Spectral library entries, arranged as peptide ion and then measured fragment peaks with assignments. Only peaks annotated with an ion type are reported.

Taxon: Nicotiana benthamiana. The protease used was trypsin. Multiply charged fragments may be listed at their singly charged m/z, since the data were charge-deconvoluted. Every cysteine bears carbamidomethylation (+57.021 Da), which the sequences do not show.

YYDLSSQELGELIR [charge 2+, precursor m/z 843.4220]
'136.076' '654' (Y immonium), '143.118' '14' (internal-LG-CO), '171.113' '19' (internal-LG), '175.119' '124' (y1), '201.123' '74' (internal-LS), '216.098' '16' (internal-SQ), '229.118' '40' (internal-DL), '251.103' '60' (internal-YD-CO), '279.098' '51' (internal-YD), '288.203' '45' (y2),
'298.140' '18' (internal-DLS-H2O), '299.139' '531' (a2), '316.150' '41' (internal-DLS), '327.134' '179' (b2), '392.181' '39' (internal-YDL), '401.286' '76' (y3), '442.161' '694' (b3), '479.215' '17' (internal-YDLS), '527.250' '53' (a4), '530.330' '27' (y4),
'555.244' '43' (b4), '587.351' '277' (y5), '642.277' '32' (b5), '700.435' '216' (y6), '829.477' '247' (y7), '940.511' '28' (y8-NH3), '957.536' '229' (y8), '986.410' '17' (b8), '1027.548' '25' (y9-NH3), '1044.568' '588' (y9),
'1113.586' '75' (y10-H2O), '1131.600' '999' (y10), '1244.683' '270' (y11), '1341.706' '21' (y12-H2O), '1342.696' '27' (y12-NH3), '1359.710' '583' (y12), '1522.778' '42' (y13)
Confidence: confident

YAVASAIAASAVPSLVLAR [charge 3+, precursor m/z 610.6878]
'136.075' '64' (Y immonium), '207.113' '42' (a2), '235.108' '70' (b2), '242.150' '235' (internal-AVA), '563.280' '46' (b6), '658.425' '60' (y6), '676.365' '80' (b7), '747.404' '105' (b8), '755.477' '999' (y7), '818.439' '64' (b9),
'854.546' '77' (y8), '887.460' '146' (b10-H2O), '925.584' '36' (y9), '958.497' '48' (b11-H2O), '1012.617' '40' (y10)
Confidence: confident

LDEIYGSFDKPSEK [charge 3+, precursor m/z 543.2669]
'102.055' '89' (E immonium), '120.081' '160' (F immonium), '129.102' '328' (y1-H2O), '130.086' '95' (y1-NH3), '136.076' '443' (Y immonium), '147.113' '197' (y1), '201.123' '360' (a2), '215.139' '227' (internal-EI-CO), '217.082' '65' (internal-SE), '229.118' '353' (b2),
'243.134' '82' (internal-EI), '245.077' '263' (internal-DE), '358.161' '260' (b3), '460.239' '180' (y4), '588.335' '153' (y5), '703.362' '98' (y6), '757.855' '225' (y13 2+), '850.432' '101' (y7), '937.464' '211' (y8), '976.472' '61' (y9-H2O),
'994.486' '622' (y9), '1139.533' '89' (y10-H2O), '1157.547' '999' (y10), '1270.629' '148' (y11), '1381.663' '150' (y12-H2O), '1399.675' '145' (y12)
Confidence: confident

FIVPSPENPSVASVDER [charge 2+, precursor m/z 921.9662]
'120.081' '21' (F immonium), '157.097' '16' (internal-PS-CO), '175.119' '19' (y1), '185.092' '30' (internal-PS), '227.102' '26' (internal-PE), '233.165' '148' (a2), '261.160' '312' (b2), '284.160' '14' (internal-VPS), '304.161' '96' (y2), '341.145' '54' (internal-PEN),
'360.228' '46' (b3), '411.187' '22' (internal-PSPE), '419.188' '14' (y3), '525.230' '44' (internal-PSPEN), '605.289' '31' (y5), '676.326' '57' (y6), '775.392' '16' (y7), '862.426' '22' (y8), '959.478' '234' (y9), '1073.521' '93' (y10),
'1202.562' '21' (y11), '1281.601' '24' (y12-H2O), '1299.616' '515' (y12), '1368.635' '10' (y13-H2O), '1386.648' '120' (y13), '1465.686' '52' (y14-H2O), '1483.701' '999' (y14), '1582.769' '207' (y15)
Confidence: confident